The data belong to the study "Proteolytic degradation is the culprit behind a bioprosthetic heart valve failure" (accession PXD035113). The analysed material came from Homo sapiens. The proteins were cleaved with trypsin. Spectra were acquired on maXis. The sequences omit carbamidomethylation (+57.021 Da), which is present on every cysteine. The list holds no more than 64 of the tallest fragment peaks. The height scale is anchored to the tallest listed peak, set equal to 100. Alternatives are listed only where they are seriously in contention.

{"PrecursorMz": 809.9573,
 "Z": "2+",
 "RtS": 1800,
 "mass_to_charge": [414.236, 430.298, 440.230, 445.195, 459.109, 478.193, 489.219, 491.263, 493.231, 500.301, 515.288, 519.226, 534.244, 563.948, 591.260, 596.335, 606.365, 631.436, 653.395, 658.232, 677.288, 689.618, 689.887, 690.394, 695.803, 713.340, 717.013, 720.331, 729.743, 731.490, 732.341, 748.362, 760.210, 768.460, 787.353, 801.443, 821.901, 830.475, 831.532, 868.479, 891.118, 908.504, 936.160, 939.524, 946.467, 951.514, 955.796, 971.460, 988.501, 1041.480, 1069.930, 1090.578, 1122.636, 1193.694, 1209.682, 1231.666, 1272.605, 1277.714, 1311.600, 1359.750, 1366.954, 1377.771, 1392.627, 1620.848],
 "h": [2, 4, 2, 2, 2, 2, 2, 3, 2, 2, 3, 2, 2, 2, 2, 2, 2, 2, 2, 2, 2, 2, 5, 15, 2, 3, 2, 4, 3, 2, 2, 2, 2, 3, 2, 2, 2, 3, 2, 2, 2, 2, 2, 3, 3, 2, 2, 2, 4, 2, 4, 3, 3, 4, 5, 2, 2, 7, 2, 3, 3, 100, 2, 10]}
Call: no peptide assigned
Measured neutral mass: 1617.900 Da